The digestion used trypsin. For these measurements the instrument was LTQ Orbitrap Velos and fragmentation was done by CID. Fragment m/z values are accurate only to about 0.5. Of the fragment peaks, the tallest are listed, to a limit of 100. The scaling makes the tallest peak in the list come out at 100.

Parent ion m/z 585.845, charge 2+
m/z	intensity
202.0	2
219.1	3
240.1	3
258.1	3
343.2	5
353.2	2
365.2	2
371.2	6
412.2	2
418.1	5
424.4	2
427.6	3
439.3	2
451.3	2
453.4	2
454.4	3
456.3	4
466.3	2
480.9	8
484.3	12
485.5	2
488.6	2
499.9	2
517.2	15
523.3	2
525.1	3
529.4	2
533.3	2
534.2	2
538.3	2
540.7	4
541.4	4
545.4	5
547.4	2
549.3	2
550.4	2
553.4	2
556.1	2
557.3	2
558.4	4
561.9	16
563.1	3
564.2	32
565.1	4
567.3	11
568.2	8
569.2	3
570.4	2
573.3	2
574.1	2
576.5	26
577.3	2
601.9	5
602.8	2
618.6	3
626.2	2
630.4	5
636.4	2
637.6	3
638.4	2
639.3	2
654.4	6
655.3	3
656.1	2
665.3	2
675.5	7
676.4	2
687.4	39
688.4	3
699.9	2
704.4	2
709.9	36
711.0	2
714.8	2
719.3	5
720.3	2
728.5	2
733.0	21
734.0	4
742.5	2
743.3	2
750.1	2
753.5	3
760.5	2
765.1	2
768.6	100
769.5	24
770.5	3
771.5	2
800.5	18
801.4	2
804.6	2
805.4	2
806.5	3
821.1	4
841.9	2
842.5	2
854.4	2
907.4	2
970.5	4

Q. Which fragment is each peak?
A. 687.4 = y6, 800.5 = y7, 517.2 = y4, 484.3 = b5, 371.2 = b4, 654.4 = b7, 630.4 = y5, 418.1 = y3, 343.2 = a4, 456.3 = a5, 970.5 = y9, 541.4 = b6, 688.4 = y6 M+1, 753.5 = b8, 240.1 = b3-H2O, 258.1 = b3, 655.3 = b7 M+1, 523.3 = b6-H2O, 801.4 = y7 M+1

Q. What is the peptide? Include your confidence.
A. LSGLLGIVNER, probability 0.99